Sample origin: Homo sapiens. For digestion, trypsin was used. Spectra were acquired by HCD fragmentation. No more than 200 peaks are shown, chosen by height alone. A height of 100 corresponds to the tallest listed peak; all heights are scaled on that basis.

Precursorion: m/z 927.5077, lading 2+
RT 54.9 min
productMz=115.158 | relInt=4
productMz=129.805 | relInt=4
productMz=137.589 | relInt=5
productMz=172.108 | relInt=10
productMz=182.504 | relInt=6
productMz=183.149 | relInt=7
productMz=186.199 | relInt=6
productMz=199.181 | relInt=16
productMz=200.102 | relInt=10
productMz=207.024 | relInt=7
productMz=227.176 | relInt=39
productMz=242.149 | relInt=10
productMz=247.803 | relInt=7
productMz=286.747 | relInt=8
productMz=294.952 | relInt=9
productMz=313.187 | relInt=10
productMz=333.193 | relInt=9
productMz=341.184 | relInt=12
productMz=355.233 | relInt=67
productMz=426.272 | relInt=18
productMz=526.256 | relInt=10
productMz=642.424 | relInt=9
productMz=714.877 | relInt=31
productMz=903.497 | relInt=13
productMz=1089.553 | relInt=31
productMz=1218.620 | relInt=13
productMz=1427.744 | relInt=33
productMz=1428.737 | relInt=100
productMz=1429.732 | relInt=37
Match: LLQAPLQ(deam)ADLTEQVWK [good]
PTMs: deamidation on Q7 | Formula: C85H136N20O26 | Protein match: Scavenger receptor class A member 5 (SCARA5, Q6ZMJ2) | Protein's organism: Homo sapiens | Observed mass: 1853.001 Da | Residues whose order the peaks leave open: P5-L6, A8-D9, L10-V14, W15-K16
Fragment annotation: 1428.737 y12 | 355.233 b3 | 227.176 b2 | 1429.732 y12 M+1 | 1089.553 y9 | 714.877 y12^2+ | 426.272 b4 | 199.181 a2 | 1218.620 y10 | 903.497 y7 | 200.102 internal-QA | 313.187 internal-LQA | 172.108 internal-QA-28 | 526.256 internal-PLQ(deam)AD | 242.149 internal-LQ | 333.193 y2